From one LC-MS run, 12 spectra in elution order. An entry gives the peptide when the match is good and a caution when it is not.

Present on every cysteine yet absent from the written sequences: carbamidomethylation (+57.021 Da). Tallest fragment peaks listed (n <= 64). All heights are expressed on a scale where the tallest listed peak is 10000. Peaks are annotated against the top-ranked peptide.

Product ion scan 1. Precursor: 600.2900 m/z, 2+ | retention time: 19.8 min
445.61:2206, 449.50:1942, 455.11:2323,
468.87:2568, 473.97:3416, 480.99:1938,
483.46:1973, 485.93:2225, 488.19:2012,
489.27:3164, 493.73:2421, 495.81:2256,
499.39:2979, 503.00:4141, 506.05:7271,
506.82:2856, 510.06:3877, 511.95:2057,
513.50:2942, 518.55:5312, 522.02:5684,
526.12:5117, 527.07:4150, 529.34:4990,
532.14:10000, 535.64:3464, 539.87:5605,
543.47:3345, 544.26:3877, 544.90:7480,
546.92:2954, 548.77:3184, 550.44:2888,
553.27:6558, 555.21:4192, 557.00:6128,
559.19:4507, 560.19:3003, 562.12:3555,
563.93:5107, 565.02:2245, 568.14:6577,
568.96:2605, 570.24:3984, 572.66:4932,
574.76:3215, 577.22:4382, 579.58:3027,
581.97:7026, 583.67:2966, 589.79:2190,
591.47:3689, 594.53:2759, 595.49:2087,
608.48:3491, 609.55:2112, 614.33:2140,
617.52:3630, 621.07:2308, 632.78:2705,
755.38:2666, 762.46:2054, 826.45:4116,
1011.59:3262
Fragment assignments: 608.48 -> y(5)+; 755.38 -> y(6)+ +M(+15.99); 826.45 -> y(7)+ +A; 1011.59 -> y(9)+ +GQ; 557.00 -> y(10)++ +T; 591.47 -> prec-H2O++
Proposed sequence: STGQAM(+15.99)GEFKK, probability 98%
Monoisotopic mass: 1198.5652 Da

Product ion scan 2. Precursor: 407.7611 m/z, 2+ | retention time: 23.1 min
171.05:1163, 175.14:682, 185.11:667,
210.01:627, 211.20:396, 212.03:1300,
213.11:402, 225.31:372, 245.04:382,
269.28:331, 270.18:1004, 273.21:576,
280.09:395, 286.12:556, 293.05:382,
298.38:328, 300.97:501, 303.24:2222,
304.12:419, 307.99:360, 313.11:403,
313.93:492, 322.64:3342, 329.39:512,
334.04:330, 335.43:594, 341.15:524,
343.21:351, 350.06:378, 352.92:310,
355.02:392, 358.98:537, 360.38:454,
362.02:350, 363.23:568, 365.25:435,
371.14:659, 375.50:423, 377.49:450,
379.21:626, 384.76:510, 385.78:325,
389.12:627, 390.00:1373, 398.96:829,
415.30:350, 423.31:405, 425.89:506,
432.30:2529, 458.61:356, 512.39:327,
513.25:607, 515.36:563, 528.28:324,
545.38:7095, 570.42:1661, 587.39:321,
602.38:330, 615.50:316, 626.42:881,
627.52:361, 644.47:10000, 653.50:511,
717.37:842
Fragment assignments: 175.14 -> y(1)+ +R; 303.24 -> y(2)+ +K; 432.30 -> y(3)+ +E; 545.38 -> y(4)+ +L; 644.47 -> y(5)+ +V; 322.64 -> y(5)++; 171.05 -> b(2)+ +GI; 270.18 -> b(3)+ +V; 512.39 -> b(5)+ +LE; 415.30 -> y(3)-NH3+; 626.42 -> y(5)-H2O+; 365.25 -> b(4)-H2O+; 398.96 -> prec-H2O++; 627.52 -> y(5)-H2O+ isotope
Proposed sequence: GIVLEKR, probability 95%
Monoisotopic mass: 813.5072 Da

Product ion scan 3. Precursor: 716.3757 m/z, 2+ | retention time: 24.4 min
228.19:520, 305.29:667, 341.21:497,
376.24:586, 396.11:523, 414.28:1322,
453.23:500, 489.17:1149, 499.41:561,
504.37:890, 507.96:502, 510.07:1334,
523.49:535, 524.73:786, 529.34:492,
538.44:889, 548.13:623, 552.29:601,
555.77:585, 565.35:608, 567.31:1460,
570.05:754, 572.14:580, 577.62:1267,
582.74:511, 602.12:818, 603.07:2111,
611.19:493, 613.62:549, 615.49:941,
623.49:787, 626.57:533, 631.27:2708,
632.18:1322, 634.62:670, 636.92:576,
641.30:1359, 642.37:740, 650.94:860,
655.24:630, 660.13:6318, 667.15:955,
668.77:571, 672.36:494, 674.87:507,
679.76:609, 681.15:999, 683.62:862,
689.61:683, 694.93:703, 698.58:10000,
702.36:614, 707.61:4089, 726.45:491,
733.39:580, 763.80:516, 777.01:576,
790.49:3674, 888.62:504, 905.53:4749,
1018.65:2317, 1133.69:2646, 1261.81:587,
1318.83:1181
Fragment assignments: 504.37 -> y(4)+; 733.39 -> y(6)+ +TK; 790.49 -> y(7)+ +G; 905.53 -> y(8)+ +D; 1018.65 -> y(9)+ +L; 510.07 -> y(9)++; 1133.69 -> y(10)+ +D; 567.31 -> y(10)++; 603.07 -> y(11)++ +A; 1261.81 -> y(12)+ +G; 631.27 -> y(12)++; 1318.83 -> y(13)+ +G; 660.13 -> y(13)++; 228.19 -> b(3)+ +IGG; 414.28 -> b(5)+ +AD; 642.37 -> b(7)+ +LD; 615.49 -> y(5)-NH3+; 888.62 -> y(8)-NH3+; 650.94 -> y(13)-H2O++; 499.41 -> a(6)+; 707.61 -> prec-H2O++
Proposed sequence: IGGADLDGTKTVER, probability 99%
Monoisotopic mass: 1430.7365 Da

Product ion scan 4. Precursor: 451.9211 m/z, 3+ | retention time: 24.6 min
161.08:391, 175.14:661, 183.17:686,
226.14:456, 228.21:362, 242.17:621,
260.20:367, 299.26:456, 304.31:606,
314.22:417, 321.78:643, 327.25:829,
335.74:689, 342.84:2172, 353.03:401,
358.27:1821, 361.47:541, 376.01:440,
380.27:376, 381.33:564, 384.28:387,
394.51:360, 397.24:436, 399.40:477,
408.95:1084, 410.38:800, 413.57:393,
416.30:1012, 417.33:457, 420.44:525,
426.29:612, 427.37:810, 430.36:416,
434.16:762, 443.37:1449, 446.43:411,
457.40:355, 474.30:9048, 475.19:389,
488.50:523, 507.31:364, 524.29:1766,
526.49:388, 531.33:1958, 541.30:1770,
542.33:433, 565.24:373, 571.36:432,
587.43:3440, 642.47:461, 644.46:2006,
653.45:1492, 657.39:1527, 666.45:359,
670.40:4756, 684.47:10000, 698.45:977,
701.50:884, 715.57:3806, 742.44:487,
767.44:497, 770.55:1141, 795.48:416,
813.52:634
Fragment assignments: 175.14 -> y(1)+ +R; 304.31 -> y(2)+ +E; 474.30 -> y(4)+ +GI; 587.43 -> y(5)+ +I; 684.47 -> y(6)+ +P; 342.84 -> y(6)++; 813.52 -> y(7)+ +E; 228.21 -> b(2)+ +KV; 299.26 -> b(3)+ +A; 427.37 -> b(4)+ +Q; 541.30 -> b(5)+ +N; 670.40 -> b(6)+ +E; 335.74 -> b(6)++; 767.44 -> b(7)+ +P; 384.28 -> b(7)++; 410.38 -> b(4)-NH3+; 524.29 -> b(5)-NH3+; 475.19 -> y(4)+ isotope; 542.33 -> b(5)+ isotope
Proposed sequence: KVAQNEPIGIER, probability 99%
Monoisotopic mass: 1352.7412 Da

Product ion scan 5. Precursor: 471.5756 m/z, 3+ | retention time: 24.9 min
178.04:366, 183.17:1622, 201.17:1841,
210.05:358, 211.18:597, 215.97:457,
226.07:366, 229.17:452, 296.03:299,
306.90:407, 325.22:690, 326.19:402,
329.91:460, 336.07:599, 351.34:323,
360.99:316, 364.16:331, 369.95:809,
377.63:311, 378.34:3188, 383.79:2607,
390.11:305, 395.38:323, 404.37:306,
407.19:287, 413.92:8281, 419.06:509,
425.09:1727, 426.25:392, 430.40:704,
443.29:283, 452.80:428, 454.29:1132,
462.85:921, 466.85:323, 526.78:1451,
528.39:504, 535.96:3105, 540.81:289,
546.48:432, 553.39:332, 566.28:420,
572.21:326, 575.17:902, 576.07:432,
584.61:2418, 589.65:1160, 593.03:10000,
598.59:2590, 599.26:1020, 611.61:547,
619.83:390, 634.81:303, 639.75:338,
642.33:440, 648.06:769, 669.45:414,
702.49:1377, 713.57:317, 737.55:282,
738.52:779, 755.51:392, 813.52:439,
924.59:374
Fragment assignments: 430.40 -> y(3)+ +RVR; 413.92 -> y(7)++; 535.96 -> y(9)++ +ED; 593.03 -> y(10)++ +N; 642.33 -> y(11)++ +V; 229.17 -> b(2)+ +EV; 619.83 -> b(11)++; 526.78 -> y(9)-H2O++; 454.29 -> b(4)-H2O+; 201.17 -> a(2)+; 378.34 -> y(6)++ or b(7)++
Proposed sequence: EVNEDAPIDRVR, probability 99%
Monoisotopic mass: 1411.7056 Da

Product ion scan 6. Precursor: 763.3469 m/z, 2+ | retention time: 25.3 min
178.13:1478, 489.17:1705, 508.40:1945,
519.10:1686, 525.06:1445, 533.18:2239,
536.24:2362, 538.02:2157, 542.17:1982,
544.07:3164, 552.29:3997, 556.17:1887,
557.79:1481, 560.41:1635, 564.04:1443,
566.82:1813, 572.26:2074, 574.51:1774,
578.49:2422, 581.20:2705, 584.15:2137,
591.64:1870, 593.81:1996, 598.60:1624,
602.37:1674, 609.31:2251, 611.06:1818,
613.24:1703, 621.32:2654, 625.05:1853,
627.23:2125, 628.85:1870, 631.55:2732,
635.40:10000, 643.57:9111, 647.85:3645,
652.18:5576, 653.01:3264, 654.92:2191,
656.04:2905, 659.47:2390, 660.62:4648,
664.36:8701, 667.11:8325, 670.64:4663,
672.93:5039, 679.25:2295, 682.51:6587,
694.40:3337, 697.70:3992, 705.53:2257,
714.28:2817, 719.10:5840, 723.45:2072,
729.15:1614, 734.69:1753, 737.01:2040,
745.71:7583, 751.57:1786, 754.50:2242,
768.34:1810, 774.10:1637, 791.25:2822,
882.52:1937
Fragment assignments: no assignments
Proposed sequence: no peptide assigned

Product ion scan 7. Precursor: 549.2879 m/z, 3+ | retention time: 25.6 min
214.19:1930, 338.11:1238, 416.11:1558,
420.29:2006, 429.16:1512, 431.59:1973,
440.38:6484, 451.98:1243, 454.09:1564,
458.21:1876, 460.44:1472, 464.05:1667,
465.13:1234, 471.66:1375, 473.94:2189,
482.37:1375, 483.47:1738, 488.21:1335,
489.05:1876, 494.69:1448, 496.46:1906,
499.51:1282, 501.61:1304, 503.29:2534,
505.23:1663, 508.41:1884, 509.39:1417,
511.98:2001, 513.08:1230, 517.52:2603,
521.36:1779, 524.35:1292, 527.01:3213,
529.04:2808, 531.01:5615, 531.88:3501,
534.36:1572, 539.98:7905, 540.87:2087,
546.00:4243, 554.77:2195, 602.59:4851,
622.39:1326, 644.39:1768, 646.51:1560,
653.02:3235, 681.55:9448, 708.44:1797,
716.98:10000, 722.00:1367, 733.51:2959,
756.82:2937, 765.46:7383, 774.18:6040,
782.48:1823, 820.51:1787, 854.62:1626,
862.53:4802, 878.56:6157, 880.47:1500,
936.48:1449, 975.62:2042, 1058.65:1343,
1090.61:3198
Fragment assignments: 646.51 -> y(6)+; 733.51 -> y(7)+ +S; 862.53 -> y(8)+ +E; 975.62 -> y(9)+ +I; 488.21 -> y(9)++; 1090.61 -> y(10)+ +D; 546.00 -> y(10)++; 602.59 -> y(11)++ +L; 653.02 -> y(12)++ +T; 681.55 -> y(13)++ +G; 716.98 -> y(14)++ +A; 774.18 -> y(15)++ +N; 214.19 -> b(2)+ +VN
Proposed sequence: VNAGTLDIESSQKGAR, probability 99%
Monoisotopic mass: 1644.8431 Da

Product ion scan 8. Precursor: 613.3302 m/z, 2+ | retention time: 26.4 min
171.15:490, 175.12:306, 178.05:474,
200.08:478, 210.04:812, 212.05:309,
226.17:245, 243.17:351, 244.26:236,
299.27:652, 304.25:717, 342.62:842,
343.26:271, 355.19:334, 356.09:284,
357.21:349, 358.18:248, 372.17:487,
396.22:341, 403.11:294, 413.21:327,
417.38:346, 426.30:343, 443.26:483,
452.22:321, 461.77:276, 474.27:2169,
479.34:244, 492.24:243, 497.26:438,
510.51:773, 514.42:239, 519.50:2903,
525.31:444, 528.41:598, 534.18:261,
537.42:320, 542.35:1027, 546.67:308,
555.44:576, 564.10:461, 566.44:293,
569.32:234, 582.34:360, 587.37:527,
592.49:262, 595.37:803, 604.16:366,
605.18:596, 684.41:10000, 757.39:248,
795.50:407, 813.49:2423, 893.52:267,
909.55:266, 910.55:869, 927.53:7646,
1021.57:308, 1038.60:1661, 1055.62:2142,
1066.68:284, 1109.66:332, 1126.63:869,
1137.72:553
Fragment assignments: 175.12 -> y(1)+ +R; 304.25 -> y(2)+ +E; 417.38 -> y(3)+ +I; 474.27 -> y(4)+ +G; 587.37 -> y(5)+ +I; 684.41 -> y(6)+ +P; 342.62 -> y(6)++; 813.49 -> y(7)+ +E; 927.53 -> y(8)+ +N; 1055.62 -> y(9)+ +Q; 528.41 -> y(9)++; 1126.63 -> y(10)+ +A; 171.15 -> b(2)+ +VA; 299.27 -> b(3)+ +Q; 413.21 -> b(4)+ +N; 542.35 -> b(5)+ +E; 569.32 -> y(5)-H2O+; 795.50 -> y(7)-H2O+; 909.55 -> y(8)-H2O+; 910.55 -> y(8)-NH3+; 1038.60 -> y(9)-NH3+; 519.50 -> y(9)-H2O++; 1109.66 -> y(10)-NH3+; 396.22 -> b(4)-NH3+; 525.31 -> b(5)-NH3+
Proposed sequence: VAQNEPIGIER, probability 99%
Monoisotopic mass: 1224.6463 Da

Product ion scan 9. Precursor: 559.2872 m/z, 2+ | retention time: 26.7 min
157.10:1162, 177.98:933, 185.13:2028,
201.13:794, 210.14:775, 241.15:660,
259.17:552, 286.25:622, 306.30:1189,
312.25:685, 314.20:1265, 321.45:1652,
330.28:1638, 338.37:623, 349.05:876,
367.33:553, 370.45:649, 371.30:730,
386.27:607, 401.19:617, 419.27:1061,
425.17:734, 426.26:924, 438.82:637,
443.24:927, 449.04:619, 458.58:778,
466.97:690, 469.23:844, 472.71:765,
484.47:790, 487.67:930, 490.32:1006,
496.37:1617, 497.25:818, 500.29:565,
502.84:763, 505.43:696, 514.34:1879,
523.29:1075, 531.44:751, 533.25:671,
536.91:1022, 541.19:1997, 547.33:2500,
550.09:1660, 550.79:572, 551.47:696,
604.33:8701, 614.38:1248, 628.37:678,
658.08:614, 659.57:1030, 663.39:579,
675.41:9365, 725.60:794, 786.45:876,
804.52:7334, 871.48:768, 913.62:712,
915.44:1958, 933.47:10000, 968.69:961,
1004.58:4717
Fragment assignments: 306.30 -> y(2)+ +MR; 419.27 -> y(3)+ +I; 490.32 -> y(4)+ +A; 547.33 -> y(5)+ +G; 604.33 -> y(6)+ +G; 675.41 -> y(7)+ +A; 338.37 -> y(7)++; 804.52 -> y(8)+ +E; 933.47 -> y(9)+ +E; 1004.58 -> y(10)+ +A; 502.84 -> y(10)++; 185.13 -> b(2)+ +LA; 314.20 -> b(3)+ +E; 443.24 -> b(4)+ +E; 514.34 -> b(5)+ +A; 628.37 -> b(7)+ +GG; 401.19 -> y(3)-H2O+; 786.45 -> y(8)-H2O+; 425.17 -> b(4)-H2O+; 426.26 -> b(4)-NH3+; 496.37 -> b(5)-H2O+; 286.25 -> a(3)+; 157.10 -> y(1)-H2O+ or a(2)+; 915.44 -> y(9)-H2O+ or a(10)+
Proposed sequence: LAEEAGGAIMR, probability 99%
Monoisotopic mass: 1116.5597 Da

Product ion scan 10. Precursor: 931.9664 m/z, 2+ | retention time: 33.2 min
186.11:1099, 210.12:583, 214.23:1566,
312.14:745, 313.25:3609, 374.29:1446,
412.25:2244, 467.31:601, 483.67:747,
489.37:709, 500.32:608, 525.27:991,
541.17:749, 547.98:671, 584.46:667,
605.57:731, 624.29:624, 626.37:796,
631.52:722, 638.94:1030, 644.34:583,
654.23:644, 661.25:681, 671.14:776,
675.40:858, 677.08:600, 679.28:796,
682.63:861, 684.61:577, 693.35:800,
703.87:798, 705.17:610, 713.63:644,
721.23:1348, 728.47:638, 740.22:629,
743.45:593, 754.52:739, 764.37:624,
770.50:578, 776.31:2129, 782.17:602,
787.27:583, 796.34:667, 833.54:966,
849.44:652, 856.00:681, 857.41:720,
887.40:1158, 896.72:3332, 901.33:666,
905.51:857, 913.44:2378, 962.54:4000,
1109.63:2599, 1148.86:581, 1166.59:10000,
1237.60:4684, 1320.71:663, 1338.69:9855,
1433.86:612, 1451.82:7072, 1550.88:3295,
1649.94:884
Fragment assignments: 374.29 -> y(4)+; 489.37 -> y(5)+ +D; 675.40 -> y(7)+ +GE; 905.51 -> y(9)+ +ET; 962.54 -> y(10)+ +G; 1109.63 -> y(11)+ +F; 1166.59 -> y(12)+ +G; 1237.60 -> y(13)+ +A; 1338.69 -> y(14)+ +T; 1451.82 -> y(15)+ +I; 1550.88 -> y(16)+ +V; 1649.94 -> y(17)+ +V; 214.23 -> b(2)+ +NV; 313.25 -> b(3)+ +V; 412.25 -> b(4)+ +V; 525.27 -> b(5)+ +I; 626.37 -> b(6)+ +T; 754.52 -> b(8)+ +AG; 887.40 -> y(9)-H2O+; 1320.71 -> y(14)-H2O+; 1433.86 -> y(15)-H2O+; 186.11 -> a(2)+; 776.31 -> y(8)+ or y(16)++
Proposed sequence: NVVVITAGFGETGEDGAAR, probability 99%
Monoisotopic mass: 1861.9170 Da

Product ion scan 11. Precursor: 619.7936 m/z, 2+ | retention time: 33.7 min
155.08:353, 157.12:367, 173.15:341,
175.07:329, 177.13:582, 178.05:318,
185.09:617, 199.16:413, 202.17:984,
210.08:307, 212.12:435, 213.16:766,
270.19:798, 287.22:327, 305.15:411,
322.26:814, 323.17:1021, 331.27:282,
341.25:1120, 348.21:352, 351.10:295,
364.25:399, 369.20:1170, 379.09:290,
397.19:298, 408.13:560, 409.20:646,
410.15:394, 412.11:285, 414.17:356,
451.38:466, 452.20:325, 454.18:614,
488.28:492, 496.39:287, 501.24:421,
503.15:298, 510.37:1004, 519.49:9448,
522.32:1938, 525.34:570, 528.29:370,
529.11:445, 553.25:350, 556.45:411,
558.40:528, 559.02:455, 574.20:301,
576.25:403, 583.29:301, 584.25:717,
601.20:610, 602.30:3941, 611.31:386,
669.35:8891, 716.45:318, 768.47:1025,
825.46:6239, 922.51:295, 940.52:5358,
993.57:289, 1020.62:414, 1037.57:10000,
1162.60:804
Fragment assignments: 175.07 -> y(1)+ +R; 322.26 -> y(2)+ +F; 451.38 -> y(3)+ +E; 522.32 -> y(4)+ +A; 669.35 -> y(5)+ +F; 768.47 -> y(6)+ +V; 825.46 -> y(7)+ +G; 940.52 -> y(8)+ +D; 1037.57 -> y(9)+ +P; 519.49 -> y(9)++; 202.17 -> b(2)+ +SN; 414.17 -> b(4)+ +PD; 157.12 -> y(1)-H2O+; 305.15 -> y(2)-NH3+; 922.51 -> y(8)-H2O+; 1020.62 -> y(9)-NH3+; 510.37 -> y(9)-H2O++; 185.09 -> b(2)-NH3+; 397.19 -> b(4)-NH3+; 454.18 -> b(5)-NH3+; 553.25 -> b(6)-NH3+
Proposed sequence: SNPDGVFAEFR, probability 99%
Monoisotopic mass: 1237.5728 Da

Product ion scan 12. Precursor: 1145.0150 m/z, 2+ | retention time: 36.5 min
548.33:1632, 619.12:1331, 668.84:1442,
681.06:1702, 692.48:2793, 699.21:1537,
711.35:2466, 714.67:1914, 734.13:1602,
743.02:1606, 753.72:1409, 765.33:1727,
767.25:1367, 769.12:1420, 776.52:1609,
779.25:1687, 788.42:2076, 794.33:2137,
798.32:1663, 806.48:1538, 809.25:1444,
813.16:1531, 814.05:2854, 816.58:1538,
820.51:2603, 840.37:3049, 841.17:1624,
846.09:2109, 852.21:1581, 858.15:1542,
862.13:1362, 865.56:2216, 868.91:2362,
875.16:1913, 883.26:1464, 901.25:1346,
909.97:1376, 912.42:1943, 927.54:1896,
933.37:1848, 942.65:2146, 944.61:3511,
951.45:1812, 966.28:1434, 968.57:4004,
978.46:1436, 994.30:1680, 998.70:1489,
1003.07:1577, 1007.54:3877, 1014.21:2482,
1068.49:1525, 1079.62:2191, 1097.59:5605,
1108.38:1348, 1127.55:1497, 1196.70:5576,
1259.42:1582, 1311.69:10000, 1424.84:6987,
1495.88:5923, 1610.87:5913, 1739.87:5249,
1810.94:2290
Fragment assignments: 548.33 -> y(4)+; 711.35 -> y(5)+ +Y; 840.37 -> y(6)+ +E; 968.57 -> y(7)+ +Q; 1097.59 -> y(8)+ +E; 1196.70 -> y(9)+ +V; 1311.69 -> y(10)+ +D; 1424.84 -> y(11)+ +L; 1495.88 -> y(12)+ +A; 1610.87 -> y(13)+ +D; 1739.87 -> y(14)+ +E; 1810.94 -> y(15)+ +A; 1014.21 -> y(17)++ +DT; 794.33 -> b(7)+; 865.56 -> b(8)+ +A; 978.46 -> b(9)+ +L; 1079.62 -> y(8)-H2O+; 776.52 -> b(7)-H2O+
Proposed sequence: VYDTAEDALDVEQEYMLER, probability 99%
Monoisotopic mass: 2288.0155 Da

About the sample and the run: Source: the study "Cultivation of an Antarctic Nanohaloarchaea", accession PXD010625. Sample details: run type: fraction series; organism: Candidatus Nanohaloarchaeum antarcticus with Halorubrum lacusprofundi (enrichment co-culture); material: cells (whole cell protein extract); extract: SDS-PAGE gel slice, in-gel trypsin digest; fraction: gel slice above 315 kDa. Enzyme: trypsin. Run on Orbitrap Fusion Lumos. Fragment tolerance: 0.5 m/z.